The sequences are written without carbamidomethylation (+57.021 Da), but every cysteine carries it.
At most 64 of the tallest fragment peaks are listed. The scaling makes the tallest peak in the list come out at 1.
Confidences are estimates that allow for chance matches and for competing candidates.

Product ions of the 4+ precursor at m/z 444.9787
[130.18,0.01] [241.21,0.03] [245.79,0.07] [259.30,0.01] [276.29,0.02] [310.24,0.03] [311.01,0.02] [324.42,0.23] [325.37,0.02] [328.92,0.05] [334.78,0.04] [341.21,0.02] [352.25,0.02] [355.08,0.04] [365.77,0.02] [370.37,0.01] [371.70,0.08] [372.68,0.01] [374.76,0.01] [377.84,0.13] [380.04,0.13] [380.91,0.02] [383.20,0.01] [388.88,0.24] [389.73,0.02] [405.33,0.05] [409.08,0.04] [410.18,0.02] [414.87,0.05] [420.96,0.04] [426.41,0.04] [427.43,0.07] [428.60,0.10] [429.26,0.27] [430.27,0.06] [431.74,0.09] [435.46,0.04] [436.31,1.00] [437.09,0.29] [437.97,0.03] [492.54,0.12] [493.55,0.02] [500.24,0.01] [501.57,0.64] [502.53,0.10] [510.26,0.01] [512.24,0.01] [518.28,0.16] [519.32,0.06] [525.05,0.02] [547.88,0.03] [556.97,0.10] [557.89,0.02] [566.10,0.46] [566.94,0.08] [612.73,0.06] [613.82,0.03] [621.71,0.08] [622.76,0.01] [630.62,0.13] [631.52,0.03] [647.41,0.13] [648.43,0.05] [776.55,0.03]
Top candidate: unknown
Observed mass: 1775.886 Da

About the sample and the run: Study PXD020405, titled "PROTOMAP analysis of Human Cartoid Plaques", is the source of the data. The sample derives from Homo sapiens. Experimental condition: material: carotid atherosclerotic plaque tissue; clinical group: carotid atherosclerosis; method: SDS-PAGE in-gel tryptic digest, label-free LC-MS/MS; fraction: gel band 14. The protease used was trypsin. The data were collected using CID fragmentation. Low-resolution MS/MS; allow 0.5 m/z on fragment masses.